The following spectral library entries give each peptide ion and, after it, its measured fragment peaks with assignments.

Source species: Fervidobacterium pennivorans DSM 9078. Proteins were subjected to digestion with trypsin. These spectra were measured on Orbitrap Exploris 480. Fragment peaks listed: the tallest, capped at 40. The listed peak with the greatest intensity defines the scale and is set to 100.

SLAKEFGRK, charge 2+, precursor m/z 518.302
<129.1026, 97> "y1-18"
<147.1132, 7> "y1"
<158.0930, 6>
<173.1289, 100> "a2"
<175.1194, 48>
<200.1398, 24> "internal-AK"
<201.1238, 55> "b2"
<203.1209, 5>
<213.1606, 8>
<226.5372, 6>
<226.5691, 6>
<231.1174, 6>
<245.1127, 5>
<272.1328, 18>
<289.1321, 18>
<298.1155, 6>
<299.0630, 7>
<316.1260, 6>
<354.1954, 5>
<360.2351, 7> "y3"
<379.2084, 7>
<382.7258, 20> "y6(2+)"
<403.1775, 6>
<418.2434, 33> "y7(2+)"
<454.2543, 26>
<474.7854, 9> "y8(2+)"
<501.2812, 8>
<502.2437, 14>
<507.3050, 29> "y4"
<508.2379, 11>
<509.7935, 6> "p-17(2+)"
<529.3000, 6> "b5"
<618.3381, 7> "y5-18"
<619.3320, 6>
<636.3474, 72> "y5"
<707.3831, 16>
<764.4420, 34> "y6"
<818.4605, 7> "y7-17"
<835.4801, 61> "y7"
<907.5083, 5>
P(correct): 99%

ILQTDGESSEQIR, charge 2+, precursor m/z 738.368
<129.1017, 7>
<131.1175, 7>
<175.1183, 19> "y1"
<185.0912, 8>
<187.0711, 6> "internal-GE"
<195.0755, 5>
<199.1797, 59> "a2"
<202.1175, 5> "internal-QT-28"
<212.1018, 9> "internal-QT-18"
<213.0851, 6>
<226.5516, 8>
<227.1746, 28> "b2"
<230.1127, 8> "internal-QT"
<242.1492, 16> "internal-LQ"
<288.2019, 6> "y2"
<302.0954, 5> "internal-DGE"
<327.1283, 6> "internal-QTD-18"
<345.1394, 5> "internal-QTD"
<355.2326, 14> "b3"
<385.1322, 8>
<391.1270, 4>
<416.2596, 10> "y3"
<545.3038, 8> "y4"
<607.2732, 10>
<616.2790, 40> "y11-18(2+)"
<632.3328, 17> "y5"
<672.8229, 3> "y12-18(2+)"
<673.3193, 4> "y12-17(2+)"
<719.3651, 54> "y6"
<848.4058, 13> "y7"
<905.4286, 70> "y8"
<1003.4160, 4>
<1020.4550, 54> "y9"
<1103.4889, 8> "y10-18"
<1121.5024, 100> "y10"
<1214.5190, 5>
<1231.5518, 11> "y11-18"
<1232.5383, 24> "y11-17"
<1249.5604, 38> "y11"
<1362.6569, 6>
P(correct): 99%

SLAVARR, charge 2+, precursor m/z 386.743
<129.1022, 16>
<130.0864, 4>
<136.0755, 3>
<143.1175, 5> "internal-AV-28"
<147.1128, 6>
<158.0920, 3> "y1-17"
<171.1130, 3> "internal-AV"
<173.1284, 100> "a2"
<175.1189, 43> "y1"
<182.1291, 4>
<183.1492, 4>
<201.1232, 39> "b2"
<226.5379, 5>
<226.5690, 4>
<251.1657, 3> "y4(2+)"
<272.1610, 17> "b3"
<286.6848, 16> "y5(2+)"
<287.1468, 4>
<329.2054, 5>
<329.7074, 5>
<343.2285, 13> "y6(2+)"
<371.7352, 3>
<377.7395, 4> "p-18(2+)"
<398.2475, 4> "internal-AVAR"
<402.2571, 11> "y3"
<416.2625, 7>
<445.2042, 4>
<447.2691, 4>
<484.2992, 13> "y4-17"
<487.2859, 7>
<501.3244, 10> "y4"
<512.3329, 5>
<530.3398, 4>
<555.3362, 37> "y5-17"
<560.3497, 3>
<572.3619, 24> "y5"
<573.3781, 6>
<598.3671, 6> "b6"
<616.3765, 13>
<617.3873, 4>
P(correct): 98%

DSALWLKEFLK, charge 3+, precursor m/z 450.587
<120.0807, 10> "imm(F)"
<129.1020, 47> "y1-18"
<130.0497, 9>
<130.0861, 44> "y1-17"
<136.0753, 3>
<141.1019, 4>
<147.1126, 68> "y1"
<157.1331, 8>
<159.0913, 16> "imm(W)"
<175.0710, 17> "a2"
<175.1185, 12>
<185.0552, 4> "b2-18"
<203.0659, 5> "b2"
<226.5373, 4>
<226.5689, 3>
<242.1856, 4> "y2-18"
<249.1597, 3>
<260.1965, 22> "y2"
<272.1763, 5>
<287.1499, 15>
<300.1703, 4>
<304.1759, 10>
<307.6919, 7>
<339.2021, 5>
<482.2859, 7> "y7(2+)"
<501.2907, 4>
<518.2962, 3> "y4-18"
<529.2871, 37>
<536.3064, 4> "y4"
<538.8259, 4> "y8(2+)"
<598.3912, 12>
<614.3765, 45>
<642.3708, 100>
<664.4023, 7> "y5"
<727.4600, 45>
<755.4547, 44>
<772.4811, 4>
<773.4644, 4>
<777.4865, 10> "y6"
<963.5647, 8> "y7"
P(correct): 99%

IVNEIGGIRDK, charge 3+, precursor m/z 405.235
<120.0809, 16>
<129.1020, 24> "y1-18"
<136.0754, 28>
<147.1128, 13> "y1"
<157.1331, 100>
<169.0975, 10>
<173.1285, 19>
<175.1190, 35>
<185.0922, 13>
<185.1283, 32>
<185.1641, 47> "a2"
<213.1600, 12> "b2"
<214.1181, 15>
<215.1392, 10>
<216.0978, 24>
<226.0818, 11>
<226.5591, 39>
<244.0930, 39>
<273.1185, 16>
<310.1760, 23> "b3-17"
<343.1606, 12> "internal-VNE"
<386.2045, 10>
<390.2303, 10>
<398.7427, 61>
<427.2532, 12>
<449.2683, 33>
<501.2738, 11> "y9(2+)"
<504.7826, 22>
<505.2846, 28>
<513.7876, 37>
<514.2880, 39>
<517.2710, 14>
<548.3196, 10>
<588.3430, 11> "y5"
<608.3384, 21> "b6-18"
<611.3571, 10>
<645.3675, 81> "y6"
<695.3704, 52>
<758.4496, 44> "y7"
<887.4998, 11> "y8"
P(correct): 99%